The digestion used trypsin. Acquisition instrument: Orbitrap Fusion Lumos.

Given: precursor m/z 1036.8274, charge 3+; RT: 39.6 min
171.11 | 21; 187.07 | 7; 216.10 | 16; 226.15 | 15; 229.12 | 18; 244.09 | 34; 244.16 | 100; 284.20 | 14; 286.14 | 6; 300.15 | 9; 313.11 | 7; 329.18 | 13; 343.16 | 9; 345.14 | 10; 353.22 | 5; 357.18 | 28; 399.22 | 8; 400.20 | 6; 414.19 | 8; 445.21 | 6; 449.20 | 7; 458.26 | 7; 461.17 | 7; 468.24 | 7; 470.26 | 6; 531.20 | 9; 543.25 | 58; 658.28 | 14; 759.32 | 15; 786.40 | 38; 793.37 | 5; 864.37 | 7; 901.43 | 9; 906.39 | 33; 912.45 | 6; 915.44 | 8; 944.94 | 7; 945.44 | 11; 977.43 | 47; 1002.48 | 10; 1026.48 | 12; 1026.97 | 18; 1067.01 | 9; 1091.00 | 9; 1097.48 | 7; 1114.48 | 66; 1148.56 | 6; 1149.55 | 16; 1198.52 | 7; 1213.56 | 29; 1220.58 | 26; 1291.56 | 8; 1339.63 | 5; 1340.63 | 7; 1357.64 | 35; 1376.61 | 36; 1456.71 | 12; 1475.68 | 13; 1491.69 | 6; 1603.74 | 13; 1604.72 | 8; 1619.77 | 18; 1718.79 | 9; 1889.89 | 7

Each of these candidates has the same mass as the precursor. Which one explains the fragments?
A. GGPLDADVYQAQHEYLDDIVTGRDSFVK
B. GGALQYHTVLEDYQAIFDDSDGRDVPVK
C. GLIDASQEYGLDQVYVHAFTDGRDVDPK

The answer is C, GLIDASQEYGLDQVYVHAFTDGRDVDPK.

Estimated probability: 0.99
Fragment assignments: 244.16 -> y_2, 786.40 -> y_7, 1357.64 -> y_12, 357.18 -> int. LDQ, 1220.58 -> y_11, 171.11 -> b_2, 1619.77 -> y_14, 1149.55 -> y_10, 226.15 -> y_2-18, 284.20 -> b_3, 1456.71 -> y_13, 945.44 -> b_17(2+) 13C, 345.14 -> int. SQE, 1002.48 -> y_9, 343.16 -> int. DQV, 300.15 -> int. IDA, 901.43 -> y_8, 399.22 -> b_4, 414.19 -> int. GLDQ, 915.44 -> y_16-17(2+), 944.94 -> b_17(2+), 449.20 -> int. YGLD, 1340.63 -> y_12-17, 458.26 -> y_4, 286.14 -> int. GLD, 400.20 -> int. YVH, 470.26 -> b_5, 1339.63 -> y_12-18